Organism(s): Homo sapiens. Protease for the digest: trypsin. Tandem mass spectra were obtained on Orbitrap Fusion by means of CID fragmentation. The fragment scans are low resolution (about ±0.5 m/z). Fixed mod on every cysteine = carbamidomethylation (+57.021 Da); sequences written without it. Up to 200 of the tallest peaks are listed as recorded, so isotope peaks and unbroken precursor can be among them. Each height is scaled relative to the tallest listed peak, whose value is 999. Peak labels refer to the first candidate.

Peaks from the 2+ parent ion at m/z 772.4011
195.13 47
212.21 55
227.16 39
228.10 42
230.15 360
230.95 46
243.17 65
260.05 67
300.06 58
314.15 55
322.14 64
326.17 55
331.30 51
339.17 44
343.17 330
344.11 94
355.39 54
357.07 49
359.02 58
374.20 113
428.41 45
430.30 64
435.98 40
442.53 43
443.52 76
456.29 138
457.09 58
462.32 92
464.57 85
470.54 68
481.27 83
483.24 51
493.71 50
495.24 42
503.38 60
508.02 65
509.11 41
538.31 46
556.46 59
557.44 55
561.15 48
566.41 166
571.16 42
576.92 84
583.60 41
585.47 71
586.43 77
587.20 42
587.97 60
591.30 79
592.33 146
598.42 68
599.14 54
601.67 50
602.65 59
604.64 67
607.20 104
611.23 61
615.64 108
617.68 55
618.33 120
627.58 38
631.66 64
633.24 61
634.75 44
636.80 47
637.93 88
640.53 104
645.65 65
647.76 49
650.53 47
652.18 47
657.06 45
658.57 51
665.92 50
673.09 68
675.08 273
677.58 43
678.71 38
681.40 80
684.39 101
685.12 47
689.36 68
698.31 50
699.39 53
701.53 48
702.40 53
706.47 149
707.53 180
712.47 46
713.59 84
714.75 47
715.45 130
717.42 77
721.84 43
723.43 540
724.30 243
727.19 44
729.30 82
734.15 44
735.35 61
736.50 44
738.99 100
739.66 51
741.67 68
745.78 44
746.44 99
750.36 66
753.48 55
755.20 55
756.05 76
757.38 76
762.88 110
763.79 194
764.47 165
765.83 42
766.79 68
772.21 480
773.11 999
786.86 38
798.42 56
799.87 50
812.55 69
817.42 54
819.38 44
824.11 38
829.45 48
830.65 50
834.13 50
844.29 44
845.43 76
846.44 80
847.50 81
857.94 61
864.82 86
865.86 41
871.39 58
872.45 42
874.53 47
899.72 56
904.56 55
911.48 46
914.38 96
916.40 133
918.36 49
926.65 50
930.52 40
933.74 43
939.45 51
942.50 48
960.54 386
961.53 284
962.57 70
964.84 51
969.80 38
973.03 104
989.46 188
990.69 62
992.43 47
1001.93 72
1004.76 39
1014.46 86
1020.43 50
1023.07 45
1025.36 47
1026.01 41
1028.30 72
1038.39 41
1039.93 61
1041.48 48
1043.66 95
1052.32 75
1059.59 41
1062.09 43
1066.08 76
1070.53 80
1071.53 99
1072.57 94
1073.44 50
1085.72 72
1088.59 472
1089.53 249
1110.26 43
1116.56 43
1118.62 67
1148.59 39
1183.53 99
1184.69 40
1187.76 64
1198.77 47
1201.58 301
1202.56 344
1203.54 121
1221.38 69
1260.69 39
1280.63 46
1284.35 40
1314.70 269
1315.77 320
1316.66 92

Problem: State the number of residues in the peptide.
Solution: Residues: 13.

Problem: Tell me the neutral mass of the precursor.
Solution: Computed: 1542.788 Da. Method: (m/z − 1.00728) × 2.

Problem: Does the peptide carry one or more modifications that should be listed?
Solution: Modifications to report: none.

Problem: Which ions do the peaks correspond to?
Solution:
374.20  y3+
503.38  y4+
618.33  y5+
746.44  y6+
845.43  y7+
960.54  y8+
1088.59  y9+
1201.58  y10+
1314.70  y11+
721.84  y12++
230.15  b2+
343.17  b3+
456.29  b4+
699.39  b6+
798.42  b7+
1041.48  b9+
243.17  y2-NH3+
326.17  b3-NH3+
566.41  b5-H2O+
681.40  b6-H2O+
763.79  precursor-H2O++
457.09  b4+ isotope
961.53  y8+ isotope
1089.53  y9+ isotope

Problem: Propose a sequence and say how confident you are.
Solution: TQLLQDVQDENKL
Reliability: confident, 99%